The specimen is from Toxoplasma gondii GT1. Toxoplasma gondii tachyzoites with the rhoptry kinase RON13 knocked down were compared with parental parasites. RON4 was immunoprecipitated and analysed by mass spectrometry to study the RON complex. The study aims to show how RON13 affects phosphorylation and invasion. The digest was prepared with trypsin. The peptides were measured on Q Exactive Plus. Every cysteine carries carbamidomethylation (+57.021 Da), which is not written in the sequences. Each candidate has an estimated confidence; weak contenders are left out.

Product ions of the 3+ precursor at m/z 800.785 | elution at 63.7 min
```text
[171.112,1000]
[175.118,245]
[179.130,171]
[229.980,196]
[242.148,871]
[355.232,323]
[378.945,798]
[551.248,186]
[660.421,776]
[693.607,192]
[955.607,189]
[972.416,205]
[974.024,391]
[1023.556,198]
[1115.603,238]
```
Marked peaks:
171.11: b2+
175.12: y1+
242.15: b3+
355.23: b4+
660.42: y5+
974.02: y16++
1023.56: y17++
1115.60: y19++
Match: VAALVLDSIETQMQQLPFLKR
Conf.: 90%
Other candidates: -
Modifications: none; Monoisotopic mass: 2399.3247 Da; Cleavages seen: 6 of 20; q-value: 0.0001; From protein: AMP-binding enzyme domain-containing protein (TGGT1_310080, S7USA9); Location: 383-403; Taxon: Toxoplasma gondii; Observed mass: 2399.333 Da; Stretches of unproven order: V1-A2, L6-L16, P17-K20